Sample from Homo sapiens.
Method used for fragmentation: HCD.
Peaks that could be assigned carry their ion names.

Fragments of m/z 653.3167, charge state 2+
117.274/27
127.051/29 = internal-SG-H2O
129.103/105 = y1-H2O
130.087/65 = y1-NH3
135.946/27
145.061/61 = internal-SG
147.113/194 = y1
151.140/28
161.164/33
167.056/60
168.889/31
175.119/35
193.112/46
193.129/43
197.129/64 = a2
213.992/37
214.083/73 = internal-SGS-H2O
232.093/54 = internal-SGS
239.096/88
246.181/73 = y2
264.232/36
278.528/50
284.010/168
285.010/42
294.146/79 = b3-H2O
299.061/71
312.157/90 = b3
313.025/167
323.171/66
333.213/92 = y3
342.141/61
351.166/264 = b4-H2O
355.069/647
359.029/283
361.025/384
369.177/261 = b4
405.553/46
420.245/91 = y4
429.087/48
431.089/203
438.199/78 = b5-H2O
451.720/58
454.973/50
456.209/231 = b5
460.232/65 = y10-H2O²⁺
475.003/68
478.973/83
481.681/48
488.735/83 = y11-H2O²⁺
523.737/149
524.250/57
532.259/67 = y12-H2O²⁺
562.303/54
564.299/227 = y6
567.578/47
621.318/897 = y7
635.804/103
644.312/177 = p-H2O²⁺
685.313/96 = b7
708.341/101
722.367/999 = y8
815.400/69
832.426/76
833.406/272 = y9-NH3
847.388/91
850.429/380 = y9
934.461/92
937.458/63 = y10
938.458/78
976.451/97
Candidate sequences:
1) (-17.03)-QLSGSQTGGSSSVK (confident)
Error: -1.5 ppm; Intensity explained: 56%; Bond coverage: 10 of 13; Protein match: Cyclin-dependent kinase 5 activator 1 (CDK5R1, Q15078); Residues: 113-126; Species: Homo sapiens; Neutral mass: 1304.619 Da